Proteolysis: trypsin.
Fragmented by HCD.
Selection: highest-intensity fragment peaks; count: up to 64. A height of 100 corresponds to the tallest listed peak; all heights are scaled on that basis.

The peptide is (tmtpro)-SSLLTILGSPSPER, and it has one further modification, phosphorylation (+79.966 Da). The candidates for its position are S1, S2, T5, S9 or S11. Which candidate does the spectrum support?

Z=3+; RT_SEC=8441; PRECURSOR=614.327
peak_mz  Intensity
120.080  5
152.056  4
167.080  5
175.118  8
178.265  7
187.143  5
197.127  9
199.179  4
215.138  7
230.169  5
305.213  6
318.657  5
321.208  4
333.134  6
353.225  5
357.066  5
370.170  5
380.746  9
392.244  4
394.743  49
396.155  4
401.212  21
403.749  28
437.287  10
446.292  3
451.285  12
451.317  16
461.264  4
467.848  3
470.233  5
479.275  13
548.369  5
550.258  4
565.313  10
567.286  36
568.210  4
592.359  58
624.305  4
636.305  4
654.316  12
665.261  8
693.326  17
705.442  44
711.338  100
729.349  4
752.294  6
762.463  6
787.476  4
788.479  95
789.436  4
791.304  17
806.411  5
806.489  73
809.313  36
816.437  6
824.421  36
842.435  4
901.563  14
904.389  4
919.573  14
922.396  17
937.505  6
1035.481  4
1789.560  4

The answer is S11, corresponding to (tmtpro)-SSLLTILGSPS(ph)PER. The fragment evidence, y(5) 2+ at 333.134, y(4) at 568.210 and y(5) at 665.261, agrees with S11 but not with S9. Compatible with b(5) at 806.489, y(7) at 809.313 and y(8) at 922.396: S11. Not compatible: T5. The site that agrees with b(3) at 592.359, b(4) at 705.442 and b(5) at 806.489 is S11 and not S2.

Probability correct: 99%
Assigned peaks:
y(1)	175.118
internal-LT-CO	187.143
internal-LT-H2O	197.127
internal-LT	215.138
tag ion	305.213
y(5) 2+	333.134
b(1)	392.244
y(7)-H2O 2+	396.155
y(3)	401.212
a(2)	451.285
b(2)-H2O	461.264
y(4)-H3PO4	470.233
b(2)	479.275
y(5)-H3PO4	567.286
y(4)	568.210
b(3)	592.359
y(6)-H3PO4	654.316
y(5)	665.261
b(4)	705.442
y(7)-H3PO4	711.338
y(6)	752.294
b(5)-H2O	788.479
y(7)-H2O	791.304
b(5)	806.489
y(7)	809.313
y(8)-H3PO4	824.421
b(6)-H2O	901.563
y(8)-H2O	904.389
b(6)	919.573
y(8)	922.396
y(9)-H3PO4	937.505
y(9)	1035.481